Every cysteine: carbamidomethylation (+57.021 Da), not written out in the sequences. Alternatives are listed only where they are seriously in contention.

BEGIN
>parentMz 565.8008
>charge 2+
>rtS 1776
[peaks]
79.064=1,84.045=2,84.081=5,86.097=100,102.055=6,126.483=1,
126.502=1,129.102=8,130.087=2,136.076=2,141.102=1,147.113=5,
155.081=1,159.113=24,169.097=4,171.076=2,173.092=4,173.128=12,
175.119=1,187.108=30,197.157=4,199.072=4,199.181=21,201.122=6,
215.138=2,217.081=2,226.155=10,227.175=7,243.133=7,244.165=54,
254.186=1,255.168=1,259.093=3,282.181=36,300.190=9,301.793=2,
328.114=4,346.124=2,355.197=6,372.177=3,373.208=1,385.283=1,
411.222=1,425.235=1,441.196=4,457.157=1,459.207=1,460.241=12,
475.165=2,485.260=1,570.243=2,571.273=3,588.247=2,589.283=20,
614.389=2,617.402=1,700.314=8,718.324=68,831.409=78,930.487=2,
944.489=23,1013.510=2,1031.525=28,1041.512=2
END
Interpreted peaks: 147.113 [y1 +K]; 244.165 [y2 +P]; 373.208 [y3 +Q[+0.9840]]; 460.241 [y4 +S]; 589.283 [y5 +E]; 718.324 [y6 +E]; 831.409 [y7 +I]; 944.489 [y8 +I]; 1031.525 [y9 +S]; 187.108 [b2 +VS]; 300.190 [b3 +I]; 129.102 [y1-H2O]; 130.087 [y1-NH3]; 226.155 [y2-H2O]; 355.197 [y3-H2O]; 571.273 [y5-H2O]; 700.314 [y6-H2O]; 1013.510 [y9-H2O]; 169.097 [b2-H2O]; 282.181 [b3-H2O]; 159.113 [a2]; 173.128 [int(SI-CO)]; 199.072 [int(ES-H2O)]; 199.181 [int(II-CO)]; 201.122 [int(SI)]; 215.138 [int(IE-CO)]; 217.081 [int(ES)]; 227.175 [int(II)]; 243.133 [int(IE)]; 259.093 [int(EE)]; 328.114 [int(EES-H2O)]; 346.124 [int(EES)]; 372.177 [int(IEE)]; 459.207 [int(IEES)]; 475.165 [int(EESQ[+0.9840])]; 485.260 [int(IIEE)]; 84.045 [immonium E-H2O]; 84.081 [immonium K-NH3]; 86.097 [immonium L/I]; 102.055 [immonium E]
Possible peptides:
- VSIIEESQ[+0.9840]PK, 0.99
Modified residues: deamidation on Q8; Calculated monoisotopic mass: 1129.5867 Da; Precursor error: +0.3 ppm; Explained intensity: 93%; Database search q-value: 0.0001; From protein: Alpha-1,4 glucan phosphorylase (SMACR_09126, A0A8S8ZGG3); Position in protein: 478-487; Measured neutral mass: 1129.587 Da

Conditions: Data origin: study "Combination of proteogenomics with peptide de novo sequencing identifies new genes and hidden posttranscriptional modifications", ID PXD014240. Source organism: Sordaria macrospora. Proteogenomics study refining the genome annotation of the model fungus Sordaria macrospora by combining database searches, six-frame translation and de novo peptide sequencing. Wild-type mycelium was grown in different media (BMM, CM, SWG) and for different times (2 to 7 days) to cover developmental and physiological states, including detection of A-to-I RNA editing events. Recorded for this sample: strain: R19027 (wild type); genotype: wild type; genome: PRJNA391581; material: mycelium; time: 7 days; medium: BMM liquid medium; method: trypsin digestion, pH 8. Peptides were produced with trypsin as the protease.